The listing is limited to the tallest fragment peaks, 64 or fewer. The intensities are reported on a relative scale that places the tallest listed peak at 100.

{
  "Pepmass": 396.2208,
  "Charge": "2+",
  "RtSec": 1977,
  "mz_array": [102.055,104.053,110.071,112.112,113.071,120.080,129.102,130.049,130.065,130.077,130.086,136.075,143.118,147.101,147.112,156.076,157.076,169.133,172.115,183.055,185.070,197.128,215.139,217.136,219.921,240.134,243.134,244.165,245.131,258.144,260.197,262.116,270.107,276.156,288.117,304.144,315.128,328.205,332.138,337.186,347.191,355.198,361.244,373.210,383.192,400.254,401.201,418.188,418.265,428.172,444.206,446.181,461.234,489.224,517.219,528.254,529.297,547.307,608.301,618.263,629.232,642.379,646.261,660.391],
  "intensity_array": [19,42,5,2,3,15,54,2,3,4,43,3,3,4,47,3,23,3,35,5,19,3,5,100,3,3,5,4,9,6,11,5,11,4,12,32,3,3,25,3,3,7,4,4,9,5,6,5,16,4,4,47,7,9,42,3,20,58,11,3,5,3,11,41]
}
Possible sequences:
  MIEGTIK [99%]
Modified residues: none
Formula: C34H62N8O11S
Calculated mass: 790.4259 Da
Precursor mass error: +1.5 ppm
Explained intensity: 56%
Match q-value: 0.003
Protein match: ATPase (GXM18_12065, A0ABX6J7V3)
Protein positions: 1-7
Species: Blautia producta
Precursor neutral mass: 790.427 Da
Interpreted peaks:
102.055	immonium E
104.053	immonium M
129.102	y1-H2O
130.086	y1-NH3
147.112	y1
197.128	int(TI-H2O)
215.139	int(TI)
217.136	a2
243.134	int(IE)
245.131	b2
260.197	y2
270.107	int(EGT-H2O)
288.117	int(EGT)
361.244	y3
400.254	y4-H2O
401.201	int(IEGT)
418.265	y4
529.297	y5-H2O
547.307	y5
642.379	y6-H2O
660.391	y6

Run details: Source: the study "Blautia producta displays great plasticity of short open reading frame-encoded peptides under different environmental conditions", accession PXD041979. The sample is from Blautia producta ATCC 27340 = DSM 2950. Conditions of this sample: strain: DSM 2950; genome: CP039126; material: cells; time: exponential phase; medium: YCFA; extract: low-molecular-weight fraction, basic depletion (ACN/TEAB). Cleavage enzyme: trypsin. Fragmentation: HCD.